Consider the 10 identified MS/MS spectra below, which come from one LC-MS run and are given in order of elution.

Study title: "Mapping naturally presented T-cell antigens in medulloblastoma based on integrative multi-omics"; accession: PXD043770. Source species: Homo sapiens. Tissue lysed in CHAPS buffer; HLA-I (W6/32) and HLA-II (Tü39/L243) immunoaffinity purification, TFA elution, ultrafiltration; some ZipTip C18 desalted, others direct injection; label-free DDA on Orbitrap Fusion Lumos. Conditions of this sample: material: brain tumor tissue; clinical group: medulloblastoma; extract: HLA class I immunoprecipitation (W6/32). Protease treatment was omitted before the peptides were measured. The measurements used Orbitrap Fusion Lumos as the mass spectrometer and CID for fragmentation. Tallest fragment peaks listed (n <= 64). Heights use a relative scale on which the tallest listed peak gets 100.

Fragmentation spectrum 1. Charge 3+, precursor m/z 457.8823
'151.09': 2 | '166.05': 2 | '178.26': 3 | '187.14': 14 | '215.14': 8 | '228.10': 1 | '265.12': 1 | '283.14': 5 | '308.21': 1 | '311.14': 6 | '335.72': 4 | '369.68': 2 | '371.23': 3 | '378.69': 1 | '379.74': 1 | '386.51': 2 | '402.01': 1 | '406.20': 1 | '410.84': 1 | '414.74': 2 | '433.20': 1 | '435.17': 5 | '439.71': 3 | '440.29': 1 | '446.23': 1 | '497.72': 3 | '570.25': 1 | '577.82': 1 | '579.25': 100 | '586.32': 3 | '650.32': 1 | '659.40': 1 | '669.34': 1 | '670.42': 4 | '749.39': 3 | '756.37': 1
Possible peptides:
#1 TIYEDRGMSSGR (90%)
Molecular formula: C55H90N18O21S
Peak annotations:
151.09  y3-H2O++
187.14  a2
215.14  b2
386.51  y10+++
406.20  y4
433.20  y8++
497.72  y9++
570.25  y10-H2O++
579.25  y10++

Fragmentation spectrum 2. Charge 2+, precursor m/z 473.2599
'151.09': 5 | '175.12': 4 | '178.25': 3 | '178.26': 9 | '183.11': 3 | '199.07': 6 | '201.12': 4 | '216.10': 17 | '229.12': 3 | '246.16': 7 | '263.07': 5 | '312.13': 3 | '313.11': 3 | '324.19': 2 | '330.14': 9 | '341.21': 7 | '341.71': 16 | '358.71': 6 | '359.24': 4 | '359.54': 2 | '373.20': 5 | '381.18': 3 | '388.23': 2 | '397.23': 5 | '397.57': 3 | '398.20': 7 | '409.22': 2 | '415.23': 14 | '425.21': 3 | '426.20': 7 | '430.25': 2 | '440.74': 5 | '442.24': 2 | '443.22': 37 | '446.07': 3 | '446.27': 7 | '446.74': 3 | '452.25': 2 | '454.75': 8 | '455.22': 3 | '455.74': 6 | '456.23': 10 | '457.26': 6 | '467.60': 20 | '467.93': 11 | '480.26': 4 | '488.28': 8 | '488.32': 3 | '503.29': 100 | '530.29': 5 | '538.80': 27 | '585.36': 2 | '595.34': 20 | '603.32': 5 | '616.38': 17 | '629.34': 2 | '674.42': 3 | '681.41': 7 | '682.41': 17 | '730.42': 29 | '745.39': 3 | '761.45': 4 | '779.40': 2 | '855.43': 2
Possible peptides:
#1 TNNIGSIAR (99%)
Molecular formula: C38H68N14O14
Peak annotations:
175.12  y1
183.11  internal SI-H2O
199.07  b2-NH3
201.12  internal SI
216.10  b2
246.16  y2
312.13  b3-H2O
313.11  b3-NH3
330.14  b3
359.24  y3
415.23  a4
425.21  b4-H2O
426.20  b4-NH3
443.22  b4
446.27  y4
503.29  y5
616.38  y6
730.42  y7

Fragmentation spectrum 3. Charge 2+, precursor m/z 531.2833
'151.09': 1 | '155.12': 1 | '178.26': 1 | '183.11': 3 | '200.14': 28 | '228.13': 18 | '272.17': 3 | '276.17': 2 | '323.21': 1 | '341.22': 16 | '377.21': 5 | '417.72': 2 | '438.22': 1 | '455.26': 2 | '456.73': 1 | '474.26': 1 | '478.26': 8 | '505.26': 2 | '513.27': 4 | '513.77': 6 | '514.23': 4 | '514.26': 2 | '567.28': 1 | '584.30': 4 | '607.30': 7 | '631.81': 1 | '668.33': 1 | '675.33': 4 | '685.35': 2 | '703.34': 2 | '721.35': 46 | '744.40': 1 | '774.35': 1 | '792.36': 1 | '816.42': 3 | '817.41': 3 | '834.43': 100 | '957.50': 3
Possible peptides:
#1 NIINETTTR (99%)
Molecular formula: C43H76N14O17
Peak annotations:
200.14  a2
228.13  b2
276.17  y2
323.21  b3-H2O
341.22  b3
377.21  y3
417.72  y7++
455.26  b4
474.26  y8++
478.26  y4
567.28  b5-NH3
584.30  b5
607.30  y5
668.33  b6-NH3
685.35  b6
703.34  y6-H2O
721.35  y6
816.42  y7-H2O
817.41  y7-NH3
834.43  y7

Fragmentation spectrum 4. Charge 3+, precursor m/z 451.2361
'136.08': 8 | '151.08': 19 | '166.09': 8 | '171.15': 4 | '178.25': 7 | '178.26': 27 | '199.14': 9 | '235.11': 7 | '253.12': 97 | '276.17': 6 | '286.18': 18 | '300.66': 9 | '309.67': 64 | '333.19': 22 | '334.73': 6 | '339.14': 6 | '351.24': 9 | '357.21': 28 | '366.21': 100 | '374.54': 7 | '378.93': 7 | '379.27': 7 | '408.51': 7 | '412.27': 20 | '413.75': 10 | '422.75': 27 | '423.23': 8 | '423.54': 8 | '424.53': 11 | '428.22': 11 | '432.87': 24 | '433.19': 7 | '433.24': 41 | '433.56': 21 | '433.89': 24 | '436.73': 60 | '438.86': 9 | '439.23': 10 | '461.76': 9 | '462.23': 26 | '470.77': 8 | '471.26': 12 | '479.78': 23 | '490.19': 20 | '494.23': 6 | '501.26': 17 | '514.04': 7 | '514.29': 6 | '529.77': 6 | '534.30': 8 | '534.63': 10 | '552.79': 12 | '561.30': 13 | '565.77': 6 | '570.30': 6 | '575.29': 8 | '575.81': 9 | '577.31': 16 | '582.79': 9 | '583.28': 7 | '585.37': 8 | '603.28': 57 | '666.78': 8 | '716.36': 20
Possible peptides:
#1 ETYNLLREGTR (99%)
Molecular formula: C57H94N18O20
Peak annotations:
136.08  imm. Y
276.17  y2
300.66  y5-H2O++
309.67  y5++
333.19  y3
357.21  y6-H2O++
366.21  y6++
374.54  y9+++
413.75  y7-H2O++
422.75  y7++
436.73  b7-H2O++
462.23  y4
470.77  y8-H2O++
471.26  y8-NH3++
479.78  y8++
490.19  b4-H2O
501.26  b8-H2O++
529.77  b9-H2O++
552.79  y9-NH3++
561.30  y9++
603.28  b5-H2O
716.36  b6-H2O

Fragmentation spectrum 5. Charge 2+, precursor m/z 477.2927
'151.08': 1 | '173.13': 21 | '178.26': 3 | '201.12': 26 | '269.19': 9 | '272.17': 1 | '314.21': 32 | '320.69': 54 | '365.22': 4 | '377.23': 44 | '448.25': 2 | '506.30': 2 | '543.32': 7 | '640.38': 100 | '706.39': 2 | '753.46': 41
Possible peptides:
#1 TVIPPGLTR (85%)
Molecular formula: C43H76N12O12
Peak annotations:
173.13  a2
201.12  b2
272.17  y5++
314.21  b3
320.69  y6++
365.22  internal IPPG
377.23  y7++
543.32  y5
640.38  y6
753.46  y7

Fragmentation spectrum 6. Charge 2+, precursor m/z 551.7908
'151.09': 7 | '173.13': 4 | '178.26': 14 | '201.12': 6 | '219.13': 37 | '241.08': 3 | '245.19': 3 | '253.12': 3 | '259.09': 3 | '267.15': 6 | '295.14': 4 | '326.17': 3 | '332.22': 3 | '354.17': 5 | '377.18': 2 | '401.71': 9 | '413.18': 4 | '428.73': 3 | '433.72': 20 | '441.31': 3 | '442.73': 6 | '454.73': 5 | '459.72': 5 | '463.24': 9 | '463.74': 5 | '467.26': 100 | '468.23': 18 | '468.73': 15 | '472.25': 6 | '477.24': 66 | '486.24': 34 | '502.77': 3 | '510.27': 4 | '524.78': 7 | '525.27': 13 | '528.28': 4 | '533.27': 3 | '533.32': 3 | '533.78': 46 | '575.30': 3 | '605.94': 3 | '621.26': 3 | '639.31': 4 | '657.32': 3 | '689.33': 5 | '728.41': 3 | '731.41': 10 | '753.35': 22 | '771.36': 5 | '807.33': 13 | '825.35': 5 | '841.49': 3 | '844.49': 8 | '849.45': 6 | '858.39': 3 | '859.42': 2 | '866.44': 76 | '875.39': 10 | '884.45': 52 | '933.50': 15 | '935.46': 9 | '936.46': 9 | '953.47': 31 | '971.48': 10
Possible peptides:
#1 EEIRENLSL (99%)
Molecular formula: C46H79N13O18
Peak annotations:
201.12  y2-H2O
219.13  y2
241.08  b2-H2O
259.09  b2
332.22  y3
354.17  b3-H2O
377.18  b6-H2O++
433.72  b7-H2O++
442.73  b7++
477.24  b8-H2O++
486.24  b8++
510.27  b4-H2O
528.28  b4
575.30  y5
639.31  b5-H2O
657.32  b5
731.41  y6
753.35  b6-H2O
771.36  b6
844.49  y7
866.44  b7-H2O
884.45  b7
953.47  b8-H2O
971.48  b8

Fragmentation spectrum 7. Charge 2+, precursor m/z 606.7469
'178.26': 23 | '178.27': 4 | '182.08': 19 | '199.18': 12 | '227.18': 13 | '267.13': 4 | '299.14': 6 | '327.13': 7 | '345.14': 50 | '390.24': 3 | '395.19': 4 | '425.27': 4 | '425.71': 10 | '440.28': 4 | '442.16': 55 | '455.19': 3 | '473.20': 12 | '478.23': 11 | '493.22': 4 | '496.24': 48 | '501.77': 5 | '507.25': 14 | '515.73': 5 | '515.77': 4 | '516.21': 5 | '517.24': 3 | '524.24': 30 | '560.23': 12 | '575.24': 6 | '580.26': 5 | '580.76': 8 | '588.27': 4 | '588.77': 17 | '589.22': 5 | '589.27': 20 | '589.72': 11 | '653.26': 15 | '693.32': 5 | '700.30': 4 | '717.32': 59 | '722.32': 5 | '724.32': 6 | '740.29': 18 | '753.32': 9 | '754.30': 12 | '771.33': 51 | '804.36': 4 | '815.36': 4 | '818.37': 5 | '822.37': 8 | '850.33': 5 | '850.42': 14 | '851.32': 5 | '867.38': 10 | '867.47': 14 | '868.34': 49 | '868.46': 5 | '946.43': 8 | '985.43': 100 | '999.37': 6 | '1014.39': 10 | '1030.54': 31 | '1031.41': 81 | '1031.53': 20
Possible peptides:
#1 YYDPNSQYY (99%)
Molecular formula: C57H69N11O19
Peak annotations:
182.08  y1
299.14  a2
327.13  b2
345.14  y2
442.16  b3
455.19  y3-H2O
473.20  y3
560.23  y4
653.26  b5
740.29  b6
753.32  y6-H2O
754.30  y6-NH3
771.33  y6
850.33  b7-H2O
851.32  b7-NH3
868.34  b7
1014.39  b8-NH3
1031.41  b8

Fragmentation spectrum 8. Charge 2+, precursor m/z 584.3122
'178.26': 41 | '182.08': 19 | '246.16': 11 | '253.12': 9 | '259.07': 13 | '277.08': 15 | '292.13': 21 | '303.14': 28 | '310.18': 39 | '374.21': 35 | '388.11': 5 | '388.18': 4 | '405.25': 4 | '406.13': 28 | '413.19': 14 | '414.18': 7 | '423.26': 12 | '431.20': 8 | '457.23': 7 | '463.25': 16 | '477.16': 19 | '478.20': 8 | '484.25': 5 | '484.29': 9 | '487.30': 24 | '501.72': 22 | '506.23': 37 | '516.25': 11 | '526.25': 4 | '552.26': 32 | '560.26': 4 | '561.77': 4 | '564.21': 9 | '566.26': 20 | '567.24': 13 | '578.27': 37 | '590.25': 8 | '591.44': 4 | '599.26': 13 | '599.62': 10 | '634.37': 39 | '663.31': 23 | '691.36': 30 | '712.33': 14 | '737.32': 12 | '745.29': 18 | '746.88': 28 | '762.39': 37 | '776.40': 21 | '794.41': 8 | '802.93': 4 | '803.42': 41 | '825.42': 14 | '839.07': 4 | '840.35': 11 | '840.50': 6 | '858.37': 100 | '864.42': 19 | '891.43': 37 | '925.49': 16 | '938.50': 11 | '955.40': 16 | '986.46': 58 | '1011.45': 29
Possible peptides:
#1 EIYQFLQAR (99%)
Molecular formula: C54H82N14O15
Peak annotations:
246.16  y2
374.21  y3
388.18  b3-H2O
463.25  y7++
487.30  y4
516.25  b4-H2O
634.37  y5
663.31  b5-H2O
776.40  b6-H2O
794.41  b6
925.49  y7
Further peaks fit a co-eluting peptide: GVM(+15.99)DYYLKY/2 at m/z 584.27, with y1 182.08, y2 310.18, y3 423.26, b6 745.29, b7 858.37, y6 864.42, b8 986.46, y7 1011.45

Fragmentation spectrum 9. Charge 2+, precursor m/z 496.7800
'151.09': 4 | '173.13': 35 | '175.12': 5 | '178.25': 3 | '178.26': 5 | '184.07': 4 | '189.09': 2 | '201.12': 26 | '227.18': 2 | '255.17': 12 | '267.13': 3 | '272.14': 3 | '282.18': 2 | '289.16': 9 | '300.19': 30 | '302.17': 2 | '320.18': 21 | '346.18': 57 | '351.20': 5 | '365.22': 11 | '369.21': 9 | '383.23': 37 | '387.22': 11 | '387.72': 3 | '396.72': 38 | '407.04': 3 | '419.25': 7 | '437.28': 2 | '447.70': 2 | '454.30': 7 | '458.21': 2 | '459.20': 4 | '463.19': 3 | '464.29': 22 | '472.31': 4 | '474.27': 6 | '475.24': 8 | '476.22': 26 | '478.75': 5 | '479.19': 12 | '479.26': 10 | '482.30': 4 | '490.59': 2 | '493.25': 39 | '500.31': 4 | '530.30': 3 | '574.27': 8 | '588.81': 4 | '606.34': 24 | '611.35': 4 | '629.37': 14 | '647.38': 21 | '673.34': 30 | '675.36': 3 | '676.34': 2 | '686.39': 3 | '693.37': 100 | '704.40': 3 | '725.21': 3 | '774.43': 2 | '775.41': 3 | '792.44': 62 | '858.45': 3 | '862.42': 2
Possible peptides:
#1 SLVSIFGNR (99%)
Molecular formula: C44H73N13O13
Peak annotations:
173.13  a2
175.12  y1
201.12  b2
272.14  y2-NH3
282.18  b3-H2O
289.16  y2
300.19  b3
346.18  y3
369.21  b4-H2O
387.22  b4
387.72  y7-H2O++
396.72  y7++
472.31  a5
475.24  y4-H2O
476.22  y4-NH3
482.30  b5-H2O
493.25  y4
500.31  b5
606.34  y5
629.37  b6-H2O
647.38  b6
675.36  y6-H2O
676.34  y6-NH3
686.39  b7-H2O
693.37  y6
704.40  b7
775.41  y7-NH3
792.44  y7

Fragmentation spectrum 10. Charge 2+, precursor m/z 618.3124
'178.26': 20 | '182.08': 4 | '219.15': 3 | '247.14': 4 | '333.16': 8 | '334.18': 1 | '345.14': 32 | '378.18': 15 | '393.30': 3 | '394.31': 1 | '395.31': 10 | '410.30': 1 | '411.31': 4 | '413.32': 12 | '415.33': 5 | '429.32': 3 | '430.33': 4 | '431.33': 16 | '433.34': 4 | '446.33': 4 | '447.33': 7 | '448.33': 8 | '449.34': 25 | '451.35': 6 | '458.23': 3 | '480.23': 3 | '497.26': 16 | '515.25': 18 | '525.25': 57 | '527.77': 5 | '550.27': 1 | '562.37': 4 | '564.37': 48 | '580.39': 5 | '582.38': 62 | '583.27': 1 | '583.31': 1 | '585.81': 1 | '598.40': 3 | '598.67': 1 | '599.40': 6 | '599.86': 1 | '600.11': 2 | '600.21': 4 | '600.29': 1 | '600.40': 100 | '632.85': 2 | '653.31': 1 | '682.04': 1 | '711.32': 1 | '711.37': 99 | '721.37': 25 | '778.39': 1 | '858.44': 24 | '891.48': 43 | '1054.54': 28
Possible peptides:
#1 VFMFPVGLYY (99%)
Molecular formula: C64H86N10O13S
Peak annotations:
182.08  y1
219.15  a2
247.14  b2
334.18  internal GLY
345.14  y2
378.18  b3
458.23  y3
497.26  a4
515.25  y4
525.25  b4
711.37  y6
721.37  b6
778.39  b7
858.44  y7
891.48  b8
1054.54  b9